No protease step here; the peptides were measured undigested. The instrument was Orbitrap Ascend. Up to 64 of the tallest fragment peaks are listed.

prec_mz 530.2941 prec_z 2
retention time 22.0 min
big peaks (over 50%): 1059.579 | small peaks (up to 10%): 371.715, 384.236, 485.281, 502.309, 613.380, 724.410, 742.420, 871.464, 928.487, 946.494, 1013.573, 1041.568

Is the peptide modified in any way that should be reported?
The answer is no.

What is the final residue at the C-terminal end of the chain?
Leucine or isoleucine (L/I)

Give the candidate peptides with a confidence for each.
RQVTKEEGL - 99%

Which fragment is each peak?
371.715: b6++; 384.236: b3; 485.281: b4; 613.380: b5; 724.410: b6-H2O; 742.420: b6; 871.464: b7; 928.487: b8; 1059.579: parent

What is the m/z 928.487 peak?
m/z 928.487 is labelled b8, which refers to the first 8 residues (RQVTKEEG), charge 1+.